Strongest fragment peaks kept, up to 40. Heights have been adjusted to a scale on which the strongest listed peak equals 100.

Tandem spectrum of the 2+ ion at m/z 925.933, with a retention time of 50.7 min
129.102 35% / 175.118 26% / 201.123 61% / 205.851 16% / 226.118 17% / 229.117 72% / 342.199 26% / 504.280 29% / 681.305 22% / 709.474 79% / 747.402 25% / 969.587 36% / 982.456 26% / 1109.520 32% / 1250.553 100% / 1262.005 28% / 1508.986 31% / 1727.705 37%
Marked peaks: y1 at 175.12, y4 at 504.28, y6 at 747.40, y10 at 1250.55, b2 at 229.12, b3 at 342.20, y11-NH3(2+) at 681.31, a2 at 201.12
Interpretation: DLIMQC[Carbamidomethyl]LDDKDESIR
Estimated confidence: 90%
Theoretical neutral mass: 1849.8550 Da
Share of listed intensity explained: 52%
Measured neutral mass: 1849.851 Da
Residues whose order the peaks leave open: D1-L2, M4-Q5, C6-D9, K10-D11, E12-I14

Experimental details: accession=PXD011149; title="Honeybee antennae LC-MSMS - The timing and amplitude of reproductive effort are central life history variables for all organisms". The sample was obtained from Apis mellifera. Enzyme used for proteolysis: trypsin. Mass spectrometer: Q Exactive.